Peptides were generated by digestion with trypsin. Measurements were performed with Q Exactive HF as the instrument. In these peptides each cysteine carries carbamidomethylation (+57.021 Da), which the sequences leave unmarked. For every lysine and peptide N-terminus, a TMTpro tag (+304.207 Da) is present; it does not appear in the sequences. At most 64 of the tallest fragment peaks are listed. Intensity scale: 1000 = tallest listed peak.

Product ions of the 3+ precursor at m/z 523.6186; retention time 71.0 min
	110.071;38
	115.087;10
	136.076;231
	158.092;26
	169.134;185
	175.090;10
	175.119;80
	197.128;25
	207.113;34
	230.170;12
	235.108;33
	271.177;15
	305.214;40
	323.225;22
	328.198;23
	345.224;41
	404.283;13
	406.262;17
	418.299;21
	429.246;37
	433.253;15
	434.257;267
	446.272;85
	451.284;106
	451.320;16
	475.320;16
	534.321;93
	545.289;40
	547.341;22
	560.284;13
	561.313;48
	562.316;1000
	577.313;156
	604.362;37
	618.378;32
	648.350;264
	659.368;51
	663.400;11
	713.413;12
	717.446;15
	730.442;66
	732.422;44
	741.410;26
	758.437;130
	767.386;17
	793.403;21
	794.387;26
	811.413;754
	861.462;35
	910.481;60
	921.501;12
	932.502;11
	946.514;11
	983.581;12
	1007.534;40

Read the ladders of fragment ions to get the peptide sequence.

The precursor at m/z 523.6186, charge 3+, has a neutral mass of 1567.834 Da.

y ladder, read from the C-terminal end, beginning with water plus a proton (19.018):
y1 175.119: +156.101 = R
y3 345.224: +170.105 = maybe A + V, or G + L/I; order not shown
y4 446.272: +101.048 = T
y5 577.313: +131.041 = M
y6 648.350: +71.037 = A
y7 811.413: +163.063 = Y
y8 910.481: +99.068 = V
y9 1007.534: +97.053 = P
Delta (MH+ - last y): 561.31 = maybe A + W, or C(+57.02) + P, or E + Q, after taking off the terminal +304.21; order not shown

b series (read from the N-terminus; start 1.007, a proton):
b1 434.257: +433.250 = E with the terminal +304.21
b2 562.316: +128.059 = Q
b3 659.368: +97.052 = P
b4 758.437: +99.069 = V
b5 921.501: +163.064 = Y

So far the sequence reads EQPVYAMT<gap 170.105>R, with masses in place of the unread parts.

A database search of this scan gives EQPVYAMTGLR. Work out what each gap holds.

GL accounts for the 170.105 gap (calc. 170.106).
The whole peptide comes to 1567.835 Da, against 1567.834 measured.

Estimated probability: 0.99
Fragment assignments:
175.12  y1 +R
345.22  y3 +GL
446.27  y4 +T
577.31  y5 +M
648.35  y6 +A
811.41  y7 +Y
910.48  y8 +V
1007.53  y9 +P
434.26  b1 +E
562.32  b2 +Q
659.37  b3 +P
758.44  b4 +V
921.50  b5 +Y
158.09  y1-NH3
271.18  y2-NH3
328.20  y3-NH3
429.25  y4-NH3
560.28  y5-NH3
793.40  y7-H2O
794.39  y7-NH3
545.29  b2-NH3
741.41  b4-NH3
406.26  a1
534.32  a2
730.44  a4
169.13  PV-CO internal
197.13  PV internal
207.11  YA-CO internal
235.11  YA internal
136.08  Imm-Y
305.21  cleaved tag